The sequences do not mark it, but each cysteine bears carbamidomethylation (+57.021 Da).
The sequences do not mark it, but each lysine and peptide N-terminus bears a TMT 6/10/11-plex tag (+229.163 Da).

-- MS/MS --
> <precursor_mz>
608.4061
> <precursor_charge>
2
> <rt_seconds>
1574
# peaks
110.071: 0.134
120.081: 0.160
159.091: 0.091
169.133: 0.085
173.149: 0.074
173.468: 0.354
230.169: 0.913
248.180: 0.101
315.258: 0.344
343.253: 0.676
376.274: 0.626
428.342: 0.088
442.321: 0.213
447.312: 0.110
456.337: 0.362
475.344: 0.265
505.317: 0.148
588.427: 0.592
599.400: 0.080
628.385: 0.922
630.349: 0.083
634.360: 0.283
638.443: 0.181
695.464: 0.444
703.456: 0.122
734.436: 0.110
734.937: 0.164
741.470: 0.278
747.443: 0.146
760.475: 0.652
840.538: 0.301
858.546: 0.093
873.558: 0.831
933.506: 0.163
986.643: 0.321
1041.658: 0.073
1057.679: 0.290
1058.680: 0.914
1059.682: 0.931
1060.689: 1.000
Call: LIGDIVK (prob. 0.50); else LLGDIVK (prob. 0.50)
Measured neutral mass: 1214.798 Da
Fragment annotation under the best match:
230.17	whole tag
315.26	a1
343.25	b1
376.27	y1
428.34	a2
456.34	b2
475.34	y2
588.43	y3
599.40	p-H2O^2
628.39	b4
703.46	y4
741.47	b5
760.48	y5
840.54	b6
873.56	y6

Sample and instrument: Source organism: Thermochaetoides thermophila. Experimental condition: strain: CGMCC 3.17990; material: mycelium; medium: CCM medium; time: 3 days growth; temperature: 30, 50 and 55 °C mixed in one TMT set; fraction: 13. The proteins were cleaved with trypsin. Acquisition details: instrument Q Exactive Plus, fragmentation HCD.